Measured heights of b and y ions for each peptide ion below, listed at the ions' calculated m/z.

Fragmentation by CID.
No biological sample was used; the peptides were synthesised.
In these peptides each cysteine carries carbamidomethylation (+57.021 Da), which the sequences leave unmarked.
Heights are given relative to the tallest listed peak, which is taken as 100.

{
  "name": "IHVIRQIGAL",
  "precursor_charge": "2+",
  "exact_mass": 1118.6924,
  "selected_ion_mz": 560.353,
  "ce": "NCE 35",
  "peak_mz": [251.150, 260.160, 350.219, 373.245, 374.235, 430.777, 435.282, 459.288, 463.303, 494.806, 501.303, 503.811, 619.404, 657.404, 747.462, 770.488, 860.547, 869.557, 917.568, 988.605],
  "relInt": [40, 2, 30, 3, 8, 17, 2, 30, 7, 100, 13, 52, 4, 16, 7, 43, 12, 83, 4, 3],
  "ann": ["b2", "y3", "b3", "y4", "b6++", "b7++", "y8++", "b8++", "b4", "b9++", "y5", "y9++", "b5", "y6", "b6", "y7", "b7", "y8", "b8", "b9"]
}

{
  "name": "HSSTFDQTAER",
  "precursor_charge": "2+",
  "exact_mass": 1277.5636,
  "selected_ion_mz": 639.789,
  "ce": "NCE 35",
  "peak_mz": [225.098, 476.246, 560.246, 604.305, 675.273, 719.332, 866.400, 967.448, 1054.480, 1104.459, 1141.512],
  "relInt": [42, 5, 5, 68, 37, 21, 21, 32, 100, 11, 63],
  "ann": ["b2", "y4", "b5", "y5", "b6", "y6", "y7", "y8", "y9", "b10", "y10"]
}

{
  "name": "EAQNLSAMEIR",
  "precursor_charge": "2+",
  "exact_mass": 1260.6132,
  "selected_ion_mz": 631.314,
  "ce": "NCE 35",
  "peak_mz": [288.203, 329.146, 417.246, 443.188, 467.245, 531.274, 548.286, 556.273, 566.793, 619.323, 643.305, 706.355, 714.342, 819.439, 845.382, 933.482, 974.425, 1061.541, 1087.509],
  "relInt": [11, 2, 19, 2, 1, 11, 22, 21, 2, 26, 2, 100, 4, 13, 5, 14, 4, 2, 5],
  "ann": ["y2", "b3", "y3", "b4", "y8++", "y9++", "y4", "b5", "y10++", "y5", "b6", "y6", "b7", "y7", "b8", "y8", "b9", "y9", "b10"]
}

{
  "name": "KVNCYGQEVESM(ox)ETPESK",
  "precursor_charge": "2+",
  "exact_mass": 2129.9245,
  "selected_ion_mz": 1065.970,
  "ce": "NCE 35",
  "peak_mz": [342.214, 363.187, 460.240, 502.244, 561.288, 641.279, 665.308, 690.330, 705.309, 722.329, 733.819, 815.351, 836.353, 837.366, 850.388, 884.879, 895.366, 924.398, 949.401, 952.388, 979.430, 992.917, 1001.922, 1053.440, 1078.499, 1152.509, 1207.541, 1281.552, 1294.573, 1409.610, 1441.609, 1466.631, 1570.651, 1629.695, 1671.699, 1789.725, 1897.794, 1903.768, 1984.826],
  "relInt": [2, 3, 100, 5, 52, 2, 15, 18, 6, 5, 1, 4, 4, 13, 19, 4, 1, 72, 4, 15, 40, 10, 22, 53, 30, 42, 74, 29, 17, 9, 12, 52, 29, 18, 95, 7, 23, 6, 1],
  "ann": ["b3", "y3", "y4", "b4", "y5", "y11++", "b5", "y6", "y12++", "b6", "y13++", "y14++", "b14++", "y7", "b7", "b15++", "y15++", "y8", "b16++", "y16++", "b8", "b17++", "y17++", "y9", "b9", "y10", "b10", "y11", "b11", "y12", "b12", "y13", "b13", "y14", "b14", "y15", "b16", "y16", "b17"]
}

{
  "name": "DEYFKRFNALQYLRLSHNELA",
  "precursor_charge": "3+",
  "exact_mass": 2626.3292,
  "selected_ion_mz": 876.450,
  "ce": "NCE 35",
  "peak_mz": [583.283, 670.315, 706.852, 728.899, 788.383, 844.925, 922.976, 979.518, 1023.034, 1091.563, 1148.585, 1213.106, 1215.648],
  "relInt": [6, 6, 12, 19, 12, 6, 25, 31, 37, 100, 19, 19, 6],
  "ann": ["y5", "y6", "b11++", "y12++", "b12++", "b13++", "b14++", "b15++", "b16++", "b17++", "b18++", "b19++", "y10"]
}

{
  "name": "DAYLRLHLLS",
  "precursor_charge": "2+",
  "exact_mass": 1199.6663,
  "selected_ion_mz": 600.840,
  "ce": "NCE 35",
  "peak_mz": [219.134, 332.218, 350.135, 426.277, 435.235, 463.219, 469.277, 491.777, 507.808, 543.327, 548.319, 582.361, 619.320, 732.404, 738.462, 851.546, 869.463, 982.547, 1014.609],
  "relInt": [2, 2, 2, 1, 30, 2, 5, 100, 9, 12, 95, 9, 3, 5, 5, 4, 18, 11, 2],
  "ann": ["y2", "y3", "b3", "y7++", "b7++", "b4", "y4", "b8++", "y8++", "y9++", "b9++", "y5", "b5", "b6", "y6", "y7", "b7", "b8", "y8"]
}

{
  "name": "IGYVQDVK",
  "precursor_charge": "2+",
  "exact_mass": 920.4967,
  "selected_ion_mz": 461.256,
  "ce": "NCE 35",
  "peak_mz": [147.113, 171.113, 246.181, 334.176, 361.208, 376.203, 404.714, 433.245, 489.267, 561.303, 588.335, 676.330, 751.398, 775.398, 808.420],
  "relInt": [10, 27, 64, 29, 20, 35, 23, 32, 46, 6, 71, 74, 100, 19, 100],
  "ann": ["y1", "b2", "y2", "b3", "y3", "y6++", "y7++", "b4", "y4", "b5", "y5", "b6", "y6", "b7", "y7"]
}

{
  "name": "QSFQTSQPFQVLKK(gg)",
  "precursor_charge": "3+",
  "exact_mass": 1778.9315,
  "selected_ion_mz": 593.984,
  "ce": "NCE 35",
  "peak_mz": [195.129, 216.098, 251.671, 261.156, 301.205, 363.166, 365.235, 389.251, 438.769, 487.295, 491.225, 502.335, 551.324, 592.273, 601.403, 645.364, 679.305, 709.394, 729.462, 760.399, 782.928, 807.363, 826.444, 876.530, 904.416, 973.583, 1051.484, 1391.695],
  "relInt": [1, 4, 2, 20, 5, 7, 7, 31, 6, 100, 75, 45, 35, 2, 33, 28, 8, 12, 49, 37, 23, 40, 16, 7, 5, 19, 3, 1],
  "ann": ["y2++", "b2", "y3++", "y1", "y4++", "b3", "y5++", "y2", "y6++", "y7++", "b4", "y3", "y8++", "b5", "y4", "y10++", "b6", "y11++", "y5", "b13++", "y12++", "b7", "y13++", "y6", "b8", "y7", "b9", "b12"]
}

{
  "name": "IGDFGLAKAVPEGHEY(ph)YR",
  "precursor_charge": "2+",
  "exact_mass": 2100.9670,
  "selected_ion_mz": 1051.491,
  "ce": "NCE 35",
  "peak_mz": [338.182, 490.230, 581.212, 603.314, 674.351, 710.255, 714.819, 750.338, 802.446, 806.880, 835.390, 847.313, 873.483, 904.335, 908.925, 966.438, 972.551, 994.949, 1033.377, 1130.430, 1198.647, 1229.499, 1255.668, 1300.536, 1392.727, 1428.631, 1499.668, 1521.770],
  "relInt": [1, 2, 5, 4, 8, 7, 2, 3, 9, 3, 4, 6, 16, 20, 24, 12, 68, 7, 18, 100, 5, 16, 2, 20, 3, 7, 3, 4],
  "ann": ["y2", "b5", "y3", "b6", "b7", "y4", "y11++", "y12++", "b8", "y13++", "y14++", "y5", "b9", "y6", "y15++", "y16++", "b10", "y17++", "y7", "y8", "b12", "y9", "b13", "y10", "b14", "y11", "y12", "b15"]
}

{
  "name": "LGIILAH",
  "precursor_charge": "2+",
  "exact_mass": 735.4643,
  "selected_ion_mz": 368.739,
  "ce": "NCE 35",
  "peak_mz": [156.077, 171.113, 227.114, 284.197, 312.197, 340.198, 397.281, 453.282, 510.365, 566.366, 581.402, 623.388],
  "relInt": [20, 25, 15, 89, 4, 40, 16, 100, 9, 51, 4, 42],
  "ann": ["y1", "b2", "y2", "b3", "y6++", "y3", "b4", "y4", "b5", "y5", "b6", "y6"]
}

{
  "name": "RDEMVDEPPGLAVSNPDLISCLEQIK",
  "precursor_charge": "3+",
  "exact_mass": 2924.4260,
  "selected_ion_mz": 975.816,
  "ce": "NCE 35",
  "peak_mz": [388.255, 438.182, 439.226, 486.708, 517.298, 532.218, 535.235, 563.745, 609.824, 620.287, 630.382, 631.287, 655.806, 658.350, 705.340, 715.371, 746.314, 748.856, 758.887, 790.413, 805.878, 808.422, 843.940, 854.404, 875.356, 877.445, 900.482, 911.917, 928.993, 990.529, 1025.001, 1026.046, 1068.518, 1069.462, 1090.567, 1103.613, 1126.483, 1148.080, 1148.533, 1197.615, 1205.075, 1218.640, 1239.567, 1263.135, 1269.596, 1310.604, 1315.693, 1333.625, 1390.167, 1409.673, 1429.736, 1496.705, 1516.768, 1610.748, 1615.836, 1686.873],
  "relInt": [4, 2, 2, 2, 12, 4, 4, 5, 2, 24, 7, 14, 56, 46, 43, 6, 18, 16, 10, 19, 34, 10, 12, 7, 84, 100, 6, 10, 5, 27, 70, 100, 14, 8, 7, 14, 11, 3, 9, 4, 20, 9, 18, 1, 21, 15, 82, 20, 39, 15, 15, 5, 22, 12, 5, 5],
  "ann": ["y3", "b7++", "y7++", "b8++", "y4", "b4", "b9++", "b10++", "y10++", "b11++", "y5", "b5", "b12++", "y11++", "b13++", "y12++", "b6", "b14++", "y13++", "y6", "b15++", "y14++", "y15++", "b16++", "b7", "y7", "y16++", "b17++", "y17++", "y8", "b19++", "y19++", "b20++", "b9", "y20++", "y9", "b10", "y21++", "b21++", "y22++", "b22++", "y10", "b11", "y23++", "b23++", "b12", "y11", "b24++", "b25++", "b13", "y12", "b14", "y13", "b15", "y14", "y15"]
}